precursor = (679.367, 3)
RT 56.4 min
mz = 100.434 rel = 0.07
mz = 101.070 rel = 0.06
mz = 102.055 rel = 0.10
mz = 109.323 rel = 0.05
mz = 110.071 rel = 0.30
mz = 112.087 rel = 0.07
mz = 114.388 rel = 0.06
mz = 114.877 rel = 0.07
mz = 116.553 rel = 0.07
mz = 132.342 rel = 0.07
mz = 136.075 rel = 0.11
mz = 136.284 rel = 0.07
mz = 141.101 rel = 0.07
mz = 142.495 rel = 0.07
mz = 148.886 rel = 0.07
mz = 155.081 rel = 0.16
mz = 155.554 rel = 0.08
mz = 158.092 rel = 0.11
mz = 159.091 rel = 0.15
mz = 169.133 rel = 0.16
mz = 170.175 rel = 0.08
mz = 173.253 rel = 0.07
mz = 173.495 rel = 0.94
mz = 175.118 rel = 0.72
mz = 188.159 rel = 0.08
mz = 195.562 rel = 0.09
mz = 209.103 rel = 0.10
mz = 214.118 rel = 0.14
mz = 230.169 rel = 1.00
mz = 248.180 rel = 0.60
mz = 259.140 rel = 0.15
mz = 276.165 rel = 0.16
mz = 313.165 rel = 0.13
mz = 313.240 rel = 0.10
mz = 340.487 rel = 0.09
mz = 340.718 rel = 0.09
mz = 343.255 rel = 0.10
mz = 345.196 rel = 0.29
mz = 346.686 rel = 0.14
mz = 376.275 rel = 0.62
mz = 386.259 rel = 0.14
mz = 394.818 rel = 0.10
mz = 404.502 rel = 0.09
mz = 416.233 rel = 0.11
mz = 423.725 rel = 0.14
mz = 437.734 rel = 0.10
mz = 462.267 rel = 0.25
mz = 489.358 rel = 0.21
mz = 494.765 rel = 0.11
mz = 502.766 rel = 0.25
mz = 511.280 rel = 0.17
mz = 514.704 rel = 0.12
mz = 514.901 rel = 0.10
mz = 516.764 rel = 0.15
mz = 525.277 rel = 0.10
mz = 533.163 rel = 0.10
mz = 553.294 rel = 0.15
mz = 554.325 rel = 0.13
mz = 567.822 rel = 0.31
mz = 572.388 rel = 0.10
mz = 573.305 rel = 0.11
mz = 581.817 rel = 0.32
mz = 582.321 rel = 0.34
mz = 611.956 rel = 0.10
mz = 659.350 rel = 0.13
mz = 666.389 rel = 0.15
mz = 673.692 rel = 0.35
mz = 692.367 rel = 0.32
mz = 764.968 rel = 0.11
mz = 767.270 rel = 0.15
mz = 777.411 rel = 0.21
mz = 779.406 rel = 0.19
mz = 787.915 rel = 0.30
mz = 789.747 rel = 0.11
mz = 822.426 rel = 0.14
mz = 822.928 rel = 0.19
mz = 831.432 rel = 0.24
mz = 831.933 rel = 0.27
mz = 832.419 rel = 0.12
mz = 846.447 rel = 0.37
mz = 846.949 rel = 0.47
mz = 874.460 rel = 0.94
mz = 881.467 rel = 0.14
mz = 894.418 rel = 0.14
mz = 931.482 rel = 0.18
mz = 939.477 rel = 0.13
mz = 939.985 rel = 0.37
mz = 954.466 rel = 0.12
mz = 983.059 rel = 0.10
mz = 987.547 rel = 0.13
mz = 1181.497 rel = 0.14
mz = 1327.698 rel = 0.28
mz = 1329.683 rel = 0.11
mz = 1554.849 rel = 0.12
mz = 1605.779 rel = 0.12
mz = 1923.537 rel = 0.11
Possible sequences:
  [+229.1629]-DAHRPGWLPVSESVTR, 99%
PTMs: a TMT 6/10/11-plex tag on the N-terminus; Elemental formula: C87[13C]4H143N26[15N]O26; Calculated monoisotopic mass: 2035.0802 Da; Explained intensity: 51%; Backbone bonds with an ion: 11 of 15; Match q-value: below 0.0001; Measured neutral mass: 2035.079 Da; Stretches of unproven order: P5-W7, V10-E12
Fragment annotation: 175.12 y1, 276.17 y2, 462.27 y4, 777.41 y7, 874.46 y8, 437.73 y8++, 987.55 y9, 1327.70 y12, 846.45 y15++, 345.20 b1, 416.23 b2, 553.29 b3, 525.28 b7++, 581.82 b8++, 787.92 b12++, 831.43 b13++, 931.48 b15++, 158.09 y1-NH3, 259.14 y2-NH3, 692.37 b4-NH3, 346.69 b4-NH3++, 423.73 b6-NH3++, 516.76 b7-NH3++, 779.41 b12-NH3++, 822.43 b13-H2O++, 673.69 prec-NH3+++, 102.06 E immonium, 110.07 H immonium, 112.09 R-NH3 immonium, 159.09 W immonium, 230.17 intact tag, 582.32 b8++ 13C, 822.93 b13-H2O++ 13C, 831.93 b13++ 13C, 846.95 y15++ 13C

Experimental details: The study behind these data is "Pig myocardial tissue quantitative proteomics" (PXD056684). The biological material was derived from Sus scrofa domesticus. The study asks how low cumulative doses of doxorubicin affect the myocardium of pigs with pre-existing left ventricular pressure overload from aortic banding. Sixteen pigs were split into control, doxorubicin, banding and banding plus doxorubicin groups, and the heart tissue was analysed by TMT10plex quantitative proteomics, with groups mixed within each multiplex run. Conditions of this sample: strain: Large White; material: myocardial tissue. Protein digestion was performed with trypsin. MS instrument: Orbitrap Fusion | fragmentation: HCD.